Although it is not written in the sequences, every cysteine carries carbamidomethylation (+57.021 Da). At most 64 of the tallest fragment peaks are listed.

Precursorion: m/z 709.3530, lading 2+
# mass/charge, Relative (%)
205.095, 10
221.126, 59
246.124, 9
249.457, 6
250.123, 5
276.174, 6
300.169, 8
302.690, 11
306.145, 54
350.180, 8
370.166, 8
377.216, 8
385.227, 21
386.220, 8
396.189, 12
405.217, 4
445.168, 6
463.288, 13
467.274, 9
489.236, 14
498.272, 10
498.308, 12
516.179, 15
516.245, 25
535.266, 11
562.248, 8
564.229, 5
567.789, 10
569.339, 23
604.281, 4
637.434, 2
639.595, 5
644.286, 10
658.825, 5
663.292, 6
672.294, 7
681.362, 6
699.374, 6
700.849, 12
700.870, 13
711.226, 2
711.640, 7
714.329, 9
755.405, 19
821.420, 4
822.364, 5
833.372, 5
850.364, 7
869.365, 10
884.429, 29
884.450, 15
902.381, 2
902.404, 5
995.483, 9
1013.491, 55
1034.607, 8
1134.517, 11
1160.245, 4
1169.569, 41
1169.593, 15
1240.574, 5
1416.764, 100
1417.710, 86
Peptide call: TFGVQ[Deamidated]EGEAITHK (confidence 0.99)
Mods: deamidation on Q5
Formula: C62H96N16O22
Calculated monoisotopic mass: 1416.6885 Da
Mass error: +2.1 ppm
Explained intensity: 43%
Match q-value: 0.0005
Taxon: Caulobacter vibrioides
Annotated peaks: 221.13 is a2; 1013.49 is y9; 306.15 is b3; 1169.57 is y11; 516.25 is b5-H2O; 569.34 is y5; 385.23 is y3; 755.41 is y7; 884.45 is y8; 498.31 is y4; 700.85 is parent-NH3²⁺; 1134.52 is b11; 205.10 is FG internal; 995.48 is y9-H2O; 377.22 is a4; 663.29 is b6; 681.36 is y6-NH3; 658.83 is y12²⁺; 405.22 is b4; 902.38 is b9-H2O

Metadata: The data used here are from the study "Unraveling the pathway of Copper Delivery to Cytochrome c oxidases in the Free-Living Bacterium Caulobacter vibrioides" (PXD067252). Sample origin: Caulobacter vibrioides NA1000. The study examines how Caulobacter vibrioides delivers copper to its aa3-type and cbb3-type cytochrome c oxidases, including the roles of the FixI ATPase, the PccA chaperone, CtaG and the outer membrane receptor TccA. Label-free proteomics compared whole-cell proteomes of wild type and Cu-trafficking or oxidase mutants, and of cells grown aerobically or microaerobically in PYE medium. Conditions of this sample: strain: NA1000; material: whole cells. enzyme=trypsin. Data were collected on timsTOF Pro.